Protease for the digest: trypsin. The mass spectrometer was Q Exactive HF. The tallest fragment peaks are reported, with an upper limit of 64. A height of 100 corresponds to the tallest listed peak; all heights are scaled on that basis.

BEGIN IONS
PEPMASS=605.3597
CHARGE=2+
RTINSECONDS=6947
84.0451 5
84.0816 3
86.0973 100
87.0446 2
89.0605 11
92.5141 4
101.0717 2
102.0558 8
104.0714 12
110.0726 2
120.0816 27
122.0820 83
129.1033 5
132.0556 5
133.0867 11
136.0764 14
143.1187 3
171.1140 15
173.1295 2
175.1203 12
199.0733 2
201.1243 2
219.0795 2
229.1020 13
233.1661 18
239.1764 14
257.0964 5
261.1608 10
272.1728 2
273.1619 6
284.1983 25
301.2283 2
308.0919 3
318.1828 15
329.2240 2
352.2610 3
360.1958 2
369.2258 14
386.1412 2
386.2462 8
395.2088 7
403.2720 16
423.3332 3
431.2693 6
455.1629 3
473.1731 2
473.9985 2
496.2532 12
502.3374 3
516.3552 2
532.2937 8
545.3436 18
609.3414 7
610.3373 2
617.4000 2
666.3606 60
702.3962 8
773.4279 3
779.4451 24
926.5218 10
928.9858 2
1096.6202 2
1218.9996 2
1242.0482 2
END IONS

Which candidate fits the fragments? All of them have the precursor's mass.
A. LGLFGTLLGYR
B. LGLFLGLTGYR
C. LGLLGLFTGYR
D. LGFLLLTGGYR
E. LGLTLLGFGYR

B
Matched b and y fragment ions: 8 for A, 11 for B, 7 for C, 8 for D and 6 for E.

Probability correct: 0.99
Annotated peaks:
175.12: y1
395.21: y3
496.25: y4
609.34: y5
666.36: y6
779.45: y7
926.52: y8
1096.62: y10
171.11: b2
284.20: b3
431.27: b4
143.12: a2
403.27: a4
233.17: internal LF-CO
261.16: internal LF
318.18: internal GLF
86.10: imm. L/I
120.08: imm. F
136.08: imm. Y